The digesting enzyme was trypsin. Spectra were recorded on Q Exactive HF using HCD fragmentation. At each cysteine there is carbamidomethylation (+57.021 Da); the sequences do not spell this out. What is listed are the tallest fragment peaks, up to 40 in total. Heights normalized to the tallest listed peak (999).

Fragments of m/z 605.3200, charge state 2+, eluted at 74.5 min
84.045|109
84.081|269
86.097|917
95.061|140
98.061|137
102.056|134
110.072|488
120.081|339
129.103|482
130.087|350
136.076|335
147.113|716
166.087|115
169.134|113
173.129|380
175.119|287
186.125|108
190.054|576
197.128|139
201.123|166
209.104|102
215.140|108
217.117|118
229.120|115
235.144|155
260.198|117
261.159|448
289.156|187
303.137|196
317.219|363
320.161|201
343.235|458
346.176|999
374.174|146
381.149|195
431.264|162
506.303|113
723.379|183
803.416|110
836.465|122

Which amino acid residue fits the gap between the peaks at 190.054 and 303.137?
A gap of 113.083 fits leucine or isoleucine (L/I), residue mass 113.084.

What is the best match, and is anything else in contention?
(+42.01)-M(+15.99)LALHQDPVK
Chance of being right: 0.99

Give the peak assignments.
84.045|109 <Imm-Q-NH3>
84.081|269 <Imm-K-NH3>
86.097|917 <Imm-L/I>
95.061|140 <none>
98.061|137 <none>
102.056|134 <none>
110.072|488 <Imm-H>
120.081|339 <none>
129.103|482 <y1-H2O+>
130.087|350 <y1-NH3+>
136.076|335 <none>
147.113|716 <y1+>
166.087|115 <none>
169.134|113 <internal PV-CO>
173.129|380 <none>
175.119|287 <none>
186.125|108 <none>
190.054|576 <b1+>
197.128|139 <internal PV>
201.123|166 <none>
209.104|102 <none>
215.140|108 <none>
217.117|118 <none>
229.120|115 <none>
235.144|155 <none>
260.198|117 <none>
261.159|448 <none>
289.156|187 <none>
303.137|196 <b2+>
317.219|363 <none>
320.161|201 <none>
343.235|458 <y3+>
346.176|999 <a3+>
374.174|146 <b3+>
381.149|195 <internal HQD>
431.264|162 <none>
506.303|113 <none>
723.379|183 <y6+>
803.416|110 <none>
836.465|122 <y7+>

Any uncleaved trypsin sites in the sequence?
Zero.